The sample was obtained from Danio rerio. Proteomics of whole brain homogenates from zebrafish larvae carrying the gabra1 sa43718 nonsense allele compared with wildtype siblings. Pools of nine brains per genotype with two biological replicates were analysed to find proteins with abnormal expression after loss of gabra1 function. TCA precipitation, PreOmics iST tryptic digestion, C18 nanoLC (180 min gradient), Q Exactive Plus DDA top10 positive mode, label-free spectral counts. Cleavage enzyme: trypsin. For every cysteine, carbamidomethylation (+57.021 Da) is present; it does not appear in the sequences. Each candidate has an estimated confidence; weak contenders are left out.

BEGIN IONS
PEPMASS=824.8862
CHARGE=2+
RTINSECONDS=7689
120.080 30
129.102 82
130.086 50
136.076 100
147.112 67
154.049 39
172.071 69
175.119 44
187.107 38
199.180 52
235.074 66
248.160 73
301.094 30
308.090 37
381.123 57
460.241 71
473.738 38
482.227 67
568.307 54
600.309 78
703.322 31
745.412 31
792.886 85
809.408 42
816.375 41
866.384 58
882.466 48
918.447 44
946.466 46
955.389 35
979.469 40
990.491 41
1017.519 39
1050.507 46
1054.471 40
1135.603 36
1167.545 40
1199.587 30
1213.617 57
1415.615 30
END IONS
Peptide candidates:
#1 GNYDGPVHDVISM(+15.99)TK [secure, 99%]
Modifications: oxidation on M13 | Chemical formula: C70H109N19O25S | Cleavages seen: 9 of 14 | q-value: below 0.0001 | From protein: Dihydropyrimidinase-related protein 4 isoform X1 (dpysl4, A0A8M9Q8F2) | Neutral mass: 1647.758 Da
Fragment assignments: y1-18 129.10, y1-17 130.09, imm. Y 136.08, y1 147.11, b2 172.07, int. SM(+15.99) 235.07, y2 248.16, y8^2 473.74, y4 482.23, y11-64^2 568.31, y11^2 600.31, y7-64 745.41, p-64^2 792.89, y7 809.41, p-17^2 816.38, y8-64 882.47, y8 946.47, b9 955.39, b10 1054.47, y11-64 1135.60, b11 1167.55